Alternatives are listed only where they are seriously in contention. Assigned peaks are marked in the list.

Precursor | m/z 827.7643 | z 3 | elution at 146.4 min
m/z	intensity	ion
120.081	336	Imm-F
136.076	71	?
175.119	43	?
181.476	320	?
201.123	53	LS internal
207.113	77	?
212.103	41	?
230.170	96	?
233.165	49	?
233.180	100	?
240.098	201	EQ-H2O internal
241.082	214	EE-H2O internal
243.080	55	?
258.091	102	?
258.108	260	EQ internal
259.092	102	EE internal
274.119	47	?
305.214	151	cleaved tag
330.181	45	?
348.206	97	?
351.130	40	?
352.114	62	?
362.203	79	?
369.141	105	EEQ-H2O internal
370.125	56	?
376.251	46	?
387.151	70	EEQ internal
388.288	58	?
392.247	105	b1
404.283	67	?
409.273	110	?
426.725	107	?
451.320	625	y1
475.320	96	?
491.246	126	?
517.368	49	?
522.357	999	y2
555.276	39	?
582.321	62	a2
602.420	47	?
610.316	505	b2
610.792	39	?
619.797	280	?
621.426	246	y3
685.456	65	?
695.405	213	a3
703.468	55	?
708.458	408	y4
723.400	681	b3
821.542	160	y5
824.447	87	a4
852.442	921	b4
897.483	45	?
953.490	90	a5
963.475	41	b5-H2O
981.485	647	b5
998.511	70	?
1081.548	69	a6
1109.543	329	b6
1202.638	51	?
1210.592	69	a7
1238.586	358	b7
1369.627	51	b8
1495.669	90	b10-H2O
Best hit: [TMTpro]-SW[Dioxidation]IEEQEMGSFLSVAK[TMTpro], probability 0.90
Intensity explained: 75% | Bond coverage: 13 of 15 | Measured neutral mass: 2480.271 Da

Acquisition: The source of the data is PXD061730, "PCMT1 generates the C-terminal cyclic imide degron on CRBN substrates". Organisms in this study: Homo sapiens and Mus musculus. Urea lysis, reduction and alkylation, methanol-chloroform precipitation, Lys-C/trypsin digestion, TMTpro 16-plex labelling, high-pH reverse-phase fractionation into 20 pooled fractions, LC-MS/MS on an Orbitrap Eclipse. Recorded for this sample: run type: fraction series; material: hippocampus; tmt channels: wild type and Crbn knockout mice (4 each); fraction: 14. Digestion protease: trypsin. Which instrument and fragmentation? Orbitrap Eclipse and HCD.